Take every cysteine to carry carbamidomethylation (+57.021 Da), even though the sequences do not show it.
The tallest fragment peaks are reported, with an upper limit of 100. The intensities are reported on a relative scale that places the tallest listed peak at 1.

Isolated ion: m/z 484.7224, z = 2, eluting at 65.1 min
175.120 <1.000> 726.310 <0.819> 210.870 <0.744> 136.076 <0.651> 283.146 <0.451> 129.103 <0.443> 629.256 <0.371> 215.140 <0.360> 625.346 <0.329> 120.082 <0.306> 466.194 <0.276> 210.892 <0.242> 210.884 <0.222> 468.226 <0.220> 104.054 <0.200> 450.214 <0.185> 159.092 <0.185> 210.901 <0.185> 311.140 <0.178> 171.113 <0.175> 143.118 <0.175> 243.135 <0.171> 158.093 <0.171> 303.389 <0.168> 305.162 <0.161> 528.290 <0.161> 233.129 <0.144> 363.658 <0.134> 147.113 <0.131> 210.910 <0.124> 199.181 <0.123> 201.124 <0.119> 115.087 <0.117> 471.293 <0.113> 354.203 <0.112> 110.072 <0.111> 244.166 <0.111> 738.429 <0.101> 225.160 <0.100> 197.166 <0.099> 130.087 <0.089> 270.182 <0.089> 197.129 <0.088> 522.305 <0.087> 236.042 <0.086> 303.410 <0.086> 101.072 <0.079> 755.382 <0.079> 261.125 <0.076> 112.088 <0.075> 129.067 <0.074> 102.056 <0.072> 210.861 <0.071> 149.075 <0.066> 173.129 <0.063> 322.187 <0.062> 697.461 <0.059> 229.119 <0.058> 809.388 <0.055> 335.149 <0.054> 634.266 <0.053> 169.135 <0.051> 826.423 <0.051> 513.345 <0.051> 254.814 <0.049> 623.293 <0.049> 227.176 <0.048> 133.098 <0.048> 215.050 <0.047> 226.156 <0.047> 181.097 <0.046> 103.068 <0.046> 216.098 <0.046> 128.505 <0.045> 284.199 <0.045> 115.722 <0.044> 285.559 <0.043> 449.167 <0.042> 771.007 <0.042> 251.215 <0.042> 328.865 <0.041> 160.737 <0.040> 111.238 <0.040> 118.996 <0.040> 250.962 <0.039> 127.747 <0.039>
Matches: {"IEPYMCR": "fairly confident"}
Modifications: only the fixed ones; Elemental formula: C41H65N11O12S2; Calculated mass: 967.4256 Da; Share of listed intensity explained: 34%; Backbone bonds with an ion: 5 of 6
Labelled peaks: 175.120 = y1; 335.149 = y2; 466.194 = y3; 629.256 = y4; 726.310 = y5; 363.658 = y5^2+; 243.135 = b2; 158.093 = y1-NH3; 449.167 = y3-NH3; 215.140 = a2; 102.056 = imm(E); 104.054 = imm(M); 112.088 = imm(R-NH3); 136.076 = imm(Y)

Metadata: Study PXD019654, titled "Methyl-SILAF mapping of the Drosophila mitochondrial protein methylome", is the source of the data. The sample was prepared from Drosophila melanogaster. Digested with trypsin. The spectra were recorded with HCD fragmentation.